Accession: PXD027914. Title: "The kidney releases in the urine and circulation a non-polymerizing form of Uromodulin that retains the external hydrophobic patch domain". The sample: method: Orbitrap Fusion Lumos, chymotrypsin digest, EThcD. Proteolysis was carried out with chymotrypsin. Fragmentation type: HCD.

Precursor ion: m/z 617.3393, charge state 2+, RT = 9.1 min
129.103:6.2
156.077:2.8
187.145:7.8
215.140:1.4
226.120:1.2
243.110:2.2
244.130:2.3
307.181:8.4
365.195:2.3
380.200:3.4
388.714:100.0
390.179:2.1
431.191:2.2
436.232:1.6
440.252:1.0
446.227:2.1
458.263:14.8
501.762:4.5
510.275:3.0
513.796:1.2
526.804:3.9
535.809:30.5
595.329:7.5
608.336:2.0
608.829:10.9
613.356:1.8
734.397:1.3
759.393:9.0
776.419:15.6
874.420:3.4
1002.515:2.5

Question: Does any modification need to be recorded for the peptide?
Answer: No modifications to list.

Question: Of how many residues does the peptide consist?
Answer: 10 residues.

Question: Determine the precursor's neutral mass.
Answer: Taking the proton mass 1.00728 off the m/z and then multiplying by 2 gives 1232.664 Da.

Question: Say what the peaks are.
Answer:
y6 2+ 388.714
y6 776.419
b4 458.263
parent-NH3 2+ 608.829
y6-NH3 759.393
a2 187.145
y8-NH3 2+ 501.762
b9 2+ 526.804
y6-NH3 2+ 380.200
y7-NH3 874.420
y8 2+ 510.275
y8-NH3 1002.515
KD internal 244.130
y7 2+ 446.227
b2 215.140
b4-H2O 440.252

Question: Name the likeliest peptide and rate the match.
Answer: TIKDPANRRY [firm]

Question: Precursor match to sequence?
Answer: Since the calculated m/z is 617.3386, the error works out to +1.2 ppm.

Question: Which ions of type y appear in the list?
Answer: y6, y7 and y8.

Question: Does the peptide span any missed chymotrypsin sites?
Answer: No.

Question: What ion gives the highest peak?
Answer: m/z 388.714 is assigned as y6 2+, that is, the last 6 residues (PANRRY), charge 2+.